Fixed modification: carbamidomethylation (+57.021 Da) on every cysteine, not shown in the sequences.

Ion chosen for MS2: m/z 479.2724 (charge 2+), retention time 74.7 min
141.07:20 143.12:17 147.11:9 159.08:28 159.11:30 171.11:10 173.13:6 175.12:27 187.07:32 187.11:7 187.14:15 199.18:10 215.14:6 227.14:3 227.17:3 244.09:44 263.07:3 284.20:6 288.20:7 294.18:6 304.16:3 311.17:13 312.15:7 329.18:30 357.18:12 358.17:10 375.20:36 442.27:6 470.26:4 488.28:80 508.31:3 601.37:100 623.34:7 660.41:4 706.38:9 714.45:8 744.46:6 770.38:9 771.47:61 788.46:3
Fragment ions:
| m/z | ion |
|---|---|
| 175.12 | y1 |
| 304.16 | y2 |
| 375.20 | y3 |
| 488.28 | y4 |
| 601.37 | y5 |
| 714.45 | y6 |
| 771.47 | y7 |
| 187.07 | b2 |
| 244.09 | b3 |
| 357.18 | b4 |
| 470.26 | b5 |
| 358.17 | y3-17 |
| 159.08 | a2 |
| 329.18 | a4 |
| 442.27 | a5 |
| 143.12 | int GL-28 |
| 171.11 | int GL |
| 199.18 | int LI-28 |
| 227.17 | int LI |
| 284.20 | int GLI |
Candidate: GEGLIIAER 99%
Modified residues: none; Chemical formula: C41H72N12O14; Monoisotopic mass: 956.5291 Da; Matched intensity: 75%; Protein match: ABC-type transporter involved in lipoprotein release (lolE, Q6MIL7); Protein's organism: Bdellovibrio bacteriovorus; Neutral mass: 956.530 Da; Order not fixed by the main ion series: G1-E2

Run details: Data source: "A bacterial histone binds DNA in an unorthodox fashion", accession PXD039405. Sample conditions: organism: Bdellovibrio bacteriovorus; material: cells; extract: whole cell extract; method: Q Exactive, HCD, 120 min gradient. The proteins underwent trypsin digestion. The fragments were produced by HCD.